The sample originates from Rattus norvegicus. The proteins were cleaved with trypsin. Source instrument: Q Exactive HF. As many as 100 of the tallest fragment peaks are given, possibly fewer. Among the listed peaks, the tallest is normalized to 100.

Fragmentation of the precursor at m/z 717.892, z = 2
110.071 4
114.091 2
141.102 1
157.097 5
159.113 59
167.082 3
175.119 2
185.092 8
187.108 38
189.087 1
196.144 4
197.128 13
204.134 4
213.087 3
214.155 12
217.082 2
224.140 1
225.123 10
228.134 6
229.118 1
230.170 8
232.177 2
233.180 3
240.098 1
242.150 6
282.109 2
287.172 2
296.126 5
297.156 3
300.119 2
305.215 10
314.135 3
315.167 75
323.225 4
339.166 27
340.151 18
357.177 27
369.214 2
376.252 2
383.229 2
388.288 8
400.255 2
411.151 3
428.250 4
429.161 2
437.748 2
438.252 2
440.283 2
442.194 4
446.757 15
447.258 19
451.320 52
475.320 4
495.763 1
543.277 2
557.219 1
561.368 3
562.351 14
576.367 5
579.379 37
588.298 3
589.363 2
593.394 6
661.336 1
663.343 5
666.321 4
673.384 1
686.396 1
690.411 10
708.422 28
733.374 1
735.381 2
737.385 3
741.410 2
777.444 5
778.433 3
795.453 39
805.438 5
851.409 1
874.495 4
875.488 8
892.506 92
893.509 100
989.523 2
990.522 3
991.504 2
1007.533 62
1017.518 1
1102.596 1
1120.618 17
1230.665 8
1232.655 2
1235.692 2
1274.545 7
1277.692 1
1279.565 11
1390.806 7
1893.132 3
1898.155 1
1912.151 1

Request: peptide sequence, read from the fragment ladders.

The precursor ion (m/z 717.892, charge 2+) has a neutral mass of 1433.769 Da.

Take water plus a proton (19.018) as the start and read the y series from the C-terminus:
y1 451.320: +432.302 = K(+304.21)
y2 579.379: +128.059 = Q
y3 708.422: +129.043 = E
y4 795.453: +87.031 = S
y5 892.506: +97.053 = P
y6 1007.533: +115.027 = D
y7 1120.618: +113.085 = L/I
End of the y ladder to MH+: 314.16 = a gap that this step does not resolve

b ions in order from the N-terminus, measured from a proton (1.007):
b2 187.108: +186.101 = possibly S + V (order not shown)
b3 315.167: +128.059 = Q
b4 428.250: +113.083 = L/I
b5 543.277: +115.027 = D

So far the sequence reads [gap 186.101]QLDPSEQK[TMTpro], with masses in place of the unread parts. I and L are not distinguished.

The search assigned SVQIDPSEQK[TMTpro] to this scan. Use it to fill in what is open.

SV weighs 186.100, for the gap of 186.101.
The peptide's calculated mass is 1433.769 Da.

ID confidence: secure
Explained peaks: 157.097 internal PS-CO | 159.113 a2 | 167.082 internal PS-H2O | 185.092 internal PS | 187.108 b2 | 189.087 internal SE-CO | 213.087 internal DP | 214.155 internal QI-CO | 217.082 internal SE | 228.134 internal VQ | 229.118 internal ID | 242.150 internal QI | 282.109 internal DPS-H2O | 287.172 a3 | 296.126 internal PSE-H2O | 297.156 b3-H2O | 300.119 internal DPS | 305.215 whole tag | 314.135 internal PSE | 315.167 b3 | 357.177 internal QID | 400.255 a4 | 428.250 b4 | 429.161 internal DPSE | 437.748 y5-H2O++ | 438.252 y5-H2O++ iso1 | 442.194 internal PSEQ | 446.757 y5++ | 451.320 y1 | 543.277 b5 | 561.368 y2-H2O | 562.351 y2-NH3 | 579.379 y2 | 690.411 y3-H2O | 708.422 y3 | 777.444 y4-H2O | 778.433 y4-NH3 | 795.453 y4 | 874.495 y5-H2O | 892.506 y5 | 893.509 y5 iso1 | 989.523 y6-H2O | 1007.533 y6 | 1120.618 y7 | 1230.665 y8-H2O